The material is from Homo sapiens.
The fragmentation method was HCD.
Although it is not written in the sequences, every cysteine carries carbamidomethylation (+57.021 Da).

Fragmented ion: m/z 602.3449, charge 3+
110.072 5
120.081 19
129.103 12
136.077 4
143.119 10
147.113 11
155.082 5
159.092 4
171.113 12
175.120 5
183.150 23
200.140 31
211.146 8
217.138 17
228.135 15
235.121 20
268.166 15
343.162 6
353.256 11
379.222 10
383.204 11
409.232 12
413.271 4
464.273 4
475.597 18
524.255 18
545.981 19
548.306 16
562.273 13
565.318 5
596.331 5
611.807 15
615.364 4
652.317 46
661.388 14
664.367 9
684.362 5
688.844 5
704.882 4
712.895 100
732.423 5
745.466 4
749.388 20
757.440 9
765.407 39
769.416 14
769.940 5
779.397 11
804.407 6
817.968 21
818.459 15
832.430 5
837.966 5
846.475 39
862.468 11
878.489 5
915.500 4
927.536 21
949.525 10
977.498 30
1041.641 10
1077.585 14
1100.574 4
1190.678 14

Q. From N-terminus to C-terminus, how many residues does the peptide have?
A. The peptide has 16 residues.

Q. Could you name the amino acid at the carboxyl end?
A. The residue is histidine (H).

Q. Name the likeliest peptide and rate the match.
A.
  LGPLPHLQALLQDRPH, probability 99%

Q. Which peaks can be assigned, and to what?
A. 110.072 [H immonium], 143.119 [a2], 155.082 [int. GP], 171.113 [b2], 183.150 [int. PL-CO], 211.146 [int. PL], 235.121 [y2-H2O], 268.166 [b3], 383.204 [y6++], 409.232 [y3], 464.273 [b9++], 524.255 [y4], 615.364 [b6], 652.317 [y5], 664.367 [y11++], 712.895 [y12++], 765.407 [y6], 817.968 [y14++], 837.966 [y15-NH3++], 846.475 [y15++], 878.489 [y7], 927.536 [b9], 949.525 [y8], 1077.585 [y9], 1190.678 [y10]

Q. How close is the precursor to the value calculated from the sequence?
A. Since the calculated m/z is 602.3442, the error works out to +1.2 ppm.